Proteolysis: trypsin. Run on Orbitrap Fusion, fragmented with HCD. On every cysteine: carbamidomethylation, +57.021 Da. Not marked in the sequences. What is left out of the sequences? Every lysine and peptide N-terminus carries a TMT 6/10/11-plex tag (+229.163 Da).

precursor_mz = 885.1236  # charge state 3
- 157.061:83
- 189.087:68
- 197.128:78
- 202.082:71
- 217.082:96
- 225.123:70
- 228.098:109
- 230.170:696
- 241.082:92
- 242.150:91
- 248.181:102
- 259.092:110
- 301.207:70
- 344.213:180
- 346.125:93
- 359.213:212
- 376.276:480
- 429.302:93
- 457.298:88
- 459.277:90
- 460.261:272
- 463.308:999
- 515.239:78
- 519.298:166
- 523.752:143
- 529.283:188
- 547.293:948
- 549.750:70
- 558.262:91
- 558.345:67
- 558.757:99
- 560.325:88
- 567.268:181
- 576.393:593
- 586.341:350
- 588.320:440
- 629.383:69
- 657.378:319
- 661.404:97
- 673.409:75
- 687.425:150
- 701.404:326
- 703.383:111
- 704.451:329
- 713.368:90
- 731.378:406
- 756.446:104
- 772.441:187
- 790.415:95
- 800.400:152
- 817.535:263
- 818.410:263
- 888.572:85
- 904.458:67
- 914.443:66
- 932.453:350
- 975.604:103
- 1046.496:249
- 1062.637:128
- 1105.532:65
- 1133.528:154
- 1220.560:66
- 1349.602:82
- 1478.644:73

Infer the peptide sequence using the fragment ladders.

The precursor at m/z 885.1236 with charge 3+ has a neutral mass of 2652.349 Da.

Here is the y series, read from the C-terminus and starting from water plus a proton (19.018):
y1 376.276: +357.258 = K(+229.16)
y2 463.308: +87.032 = S
y3 576.393: +113.085 = L/I
y4 704.451: +128.058 = Q
y5 817.535: +113.084 = L/I
y6 888.572: +71.037 = A
y7 975.604: +87.032 = S
y8 1062.637: +87.033 = S
From the final y ion to the full peptide (MH+): 1590.72 = a gap, left open

b ladder as read from the N-terminus, with a proton (1.007) as the base:
b1 359.213: +358.206 = E with the terminal +229.16
b2 460.261: +101.048 = T
b3 547.293: +87.032 = S
b5 731.378: +184.085 = a gap, perhaps P + S
b6 818.410: +87.032 = S
b7 932.453: +114.043 = N
b8 1046.496: +114.043 = N
b9 1133.528: +87.032 = S
b10 1220.560: +87.032 = S
b11 1349.602: +129.042 = E
b12 1478.644: +129.042 = E

Across the two ladders, b 1478.644 to the complement of y 1062.637: 113.08 = L/I

Reading, N- to C-terminus: ETS<gap 184.085>SNNSSEELSSALQLSK (unresolved stretches are given as masses). Each L may be isoleucine.

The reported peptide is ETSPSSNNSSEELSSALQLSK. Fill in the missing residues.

- PS: calculated 184.085, observed 184.085
Total: 2652.350 Da calculated, 2652.349 Da from the precursor.

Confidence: near certain
Annotation:
- y2+, 463.308
- b3+, 547.293
- tag ion, 230.170
- y3+, 576.393
- y1+, 376.276
- b5+, 731.378
- b7+, 932.453
- y4+, 704.451
- b2+, 460.261
- b6+, 818.410
- y5+, 817.535
- b8+, 1046.496
- b1+, 359.213
- b3-H2O+, 529.283
- y4-NH3++, 344.213
- a3+, 519.298
- b9+, 1133.528
- b6-H2O+, 800.400
- y4-NH3+, 687.425
- y8+, 1062.637
- a5+, 703.383
- int(EE), 259.092
- y7+, 975.604
- int(SE), 217.082
- a6+, 790.415
- int(SEE), 346.125
- int(EE-H2O), 241.082
- int(LQ), 242.150
- b5-H2O+, 713.368
- y6+, 888.572
- b11+, 1349.602
- b12+, 1478.644
- int(SN), 202.082
- int(TS), 189.087
- a7+, 904.458
- b7-H2O+, 914.443
- b10+, 1220.560
- a9+, 1105.532